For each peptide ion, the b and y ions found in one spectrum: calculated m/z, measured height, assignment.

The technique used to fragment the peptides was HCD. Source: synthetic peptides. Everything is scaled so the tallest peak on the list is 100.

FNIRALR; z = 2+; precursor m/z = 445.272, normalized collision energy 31
1. 175.119 Th / 100 [y_1]
2. 258.174 Th / 6 [y_4++]
3. 262.119 Th / 70 [b_2]
4. 288.203 Th / 11 [y_2]
5. 314.716 Th / 19 [y_5++]
6. 359.240 Th / 49 [y_3]
7. 371.738 Th / 13 [y_6++]
8. 375.203 Th / 4 [b_3]
9. 515.341 Th / 2 [y_4]
10. 531.304 Th / 20 [b_4]
11. 602.341 Th / 18 [b_5]
12. 628.425 Th / 3 [y_5]
13. 715.425 Th / 45 [b_6]

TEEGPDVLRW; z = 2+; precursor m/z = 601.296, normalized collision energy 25
1. 205.097 Th / 12 [y_1]
2. 231.098 Th / 76 [b_2]
3. 360.140 Th / 22 [b_3]
4. 361.198 Th / 13 [y_2]
5. 393.219 Th / 10 [y_6++]
6. 417.162 Th / 10 [b_4]
7. 421.730 Th / 4 [y_7++]
8. 474.282 Th / 25 [y_3]
9. 486.251 Th / 14 [y_8++]
10. 499.251 Th / 5 [b_9++]
11. 550.772 Th / 4 [y_9++]
12. 573.351 Th / 9 [y_4]
13. 629.241 Th / 2 [b_6]
14. 688.378 Th / 3 [y_5]
15. 728.310 Th / 4 [b_7]
16. 785.430 Th / 40 [y_6]
17. 841.394 Th / 2 [b_8]
18. 842.452 Th / 72 [y_7]
19. 971.495 Th / 100 [y_8]
20. 997.495 Th / 7 [b_9]
21. 1100.537 Th / 2 [y_9]

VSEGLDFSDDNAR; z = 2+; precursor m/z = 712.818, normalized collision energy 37
1. 175.119 Th / 28 [y_1]
2. 187.108 Th / 26 [b_2]
3. 246.156 Th / 9 [y_2]
4. 360.199 Th / 59 [y_3]
5. 373.172 Th / 7 [b_4]
6. 475.226 Th / 53 [y_4]
7. 590.253 Th / 20 [y_5]
8. 677.285 Th / 77 [y_6]
9. 824.353 Th / 100 [y_7]
10. 939.380 Th / 97 [y_8]
11. 1052.464 Th / 16 [y_9]
12. 1109.486 Th / 51 [y_10]
13. 1238.528 Th / 12 [y_11]
14. 1325.560 Th / 13 [y_12]

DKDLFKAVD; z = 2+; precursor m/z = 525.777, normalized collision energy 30
1. 134.045 Th / 22 [y_1]
2. 233.113 Th / 51 [y_2]
3. 244.129 Th / 61 [b_2]
4. 304.150 Th / 7 [y_3]
5. 359.156 Th / 69 [b_3]
6. 374.205 Th / 2 [b_6++]
7. 409.724 Th / 40 [b_7++]
8. 432.245 Th / 48 [y_4]
9. 459.258 Th / 79 [b_8++]
10. 468.263 Th / 84 [y_8++]
11. 472.240 Th / 34 [b_4]
12. 579.314 Th / 62 [y_5]
13. 619.309 Th / 27 [b_5]
14. 692.398 Th / 38 [y_6]
15. 747.404 Th / 22 [b_6]
16. 807.425 Th / 100 [y_7]
17. 818.441 Th / 42 [b_7]
18. 917.509 Th / 9 [b_8]

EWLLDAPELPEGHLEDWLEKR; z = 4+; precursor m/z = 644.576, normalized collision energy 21
1. 316.129 Th / 11 [b_2]
2. 429.213 Th / 7 [b_3]
3. 503.588 Th / 12 [y_12+++]
4. 541.283 Th / 3 [y_13+++]
5. 542.297 Th / 2 [b_4]
6. 616.648 Th / 100 [y_15+++]
7. 640.327 Th / 44 [y_16+++]
8. 657.324 Th / 2 [b_5]
9. 678.669 Th / 33 [y_17+++]
10. 716.364 Th / 22 [y_18+++]
11. 728.361 Th / 3 [b_6]
12. 754.058 Th / 11 [y_19+++]
13. 754.878 Th / 35 [y_12++]
14. 811.420 Th / 6 [y_13++]
15. 875.942 Th / 5 [y_14++]
16. 924.468 Th / 18 [y_15++]
17. 954.457 Th / 5 [b_8]
18. 959.987 Th / 5 [y_16++]
19. 1017.500 Th / 5 [y_17++]

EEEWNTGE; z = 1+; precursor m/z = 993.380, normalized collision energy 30
1. 148.060 Th / 15 [y_1]
2. 205.082 Th / 8 [y_2]
3. 259.092 Th / 61 [b_2]
4. 306.130 Th / 17 [y_3]
5. 388.135 Th / 100 [b_3]
6. 420.173 Th / 16 [y_4]
7. 574.214 Th / 25 [b_4]
8. 606.252 Th / 14 [y_5]
9. 688.257 Th / 11 [b_5]
10. 789.305 Th / 11 [b_6]

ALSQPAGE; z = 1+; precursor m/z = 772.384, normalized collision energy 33
1. 148.060 Th / 2 [y_1]
2. 185.128 Th / 17 [b_2]
3. 205.082 Th / 5 [y_2]
4. 272.160 Th / 3 [b_3]
5. 276.119 Th / 8 [y_3]
6. 373.172 Th / 100 [y_4]
7. 400.219 Th / 3 [b_4]
8. 497.272 Th / 1 [b_5]
9. 501.230 Th / 2 [y_5]
10. 568.309 Th / 2 [b_6]

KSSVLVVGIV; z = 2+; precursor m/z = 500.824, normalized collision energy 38
1. 118.086 Th / 60 [y_1]
2. 216.134 Th / 3 [b_2]
3. 231.170 Th / 15 [y_2]
4. 288.192 Th / 3 [y_3]
5. 303.166 Th / 2 [b_3]
6. 307.697 Th / 3 [b_6++]
7. 402.235 Th / 12 [b_4]
8. 515.319 Th / 46 [b_5]
9. 614.387 Th / 100 [b_6]
10. 713.456 Th / 8 [b_7]
11. 770.477 Th / 45 [b_8]
12. 785.513 Th / 2 [y_8]
13. 883.561 Th / 4 [b_9]

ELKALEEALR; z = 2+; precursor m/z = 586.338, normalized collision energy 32
1. 175.119 Th / 13 [y_1]
2. 243.134 Th / 7 [b_2]
3. 288.203 Th / 3 [y_2]
4. 359.240 Th / 13 [y_3]
5. 371.229 Th / 3 [b_3]
6. 442.266 Th / 15 [b_4]
7. 465.274 Th / 69 [y_8++]
8. 488.283 Th / 21 [y_4]
9. 521.816 Th / 12 [y_9++]
10. 555.350 Th / 3 [b_5]
11. 617.325 Th / 42 [y_5]
12. 730.409 Th / 66 [y_6]
13. 801.446 Th / 100 [y_7]
14. 929.541 Th / 23 [y_8]

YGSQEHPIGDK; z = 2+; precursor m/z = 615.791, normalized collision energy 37
1. 147.113 Th / 25 [y_1]
2. 221.092 Th / 30 [b_2]
3. 262.140 Th / 12 [y_2]
4. 308.124 Th / 6 [b_3]
5. 319.161 Th / 49 [y_3]
6. 398.203 Th / 1 [y_7++]
7. 400.172 Th / 2 [b_7++]
8. 432.245 Th / 14 [y_4]
9. 436.183 Th / 3 [b_4]
10. 505.749 Th / 11 [y_9++]
11. 529.298 Th / 100 [y_5]
12. 534.259 Th / 11 [y_10++]
13. 565.225 Th / 2 [b_5]
14. 666.357 Th / 19 [y_6]
15. 702.284 Th / 16 [b_6]
16. 795.400 Th / 16 [y_7]
17. 799.337 Th / 2 [b_7]
18. 912.421 Th / 2 [b_8]
19. 923.458 Th / 4 [y_8]
20. 1010.490 Th / 11 [y_9]
21. 1067.512 Th / 20 [y_10]
22. 1084.469 Th / 4 [b_10]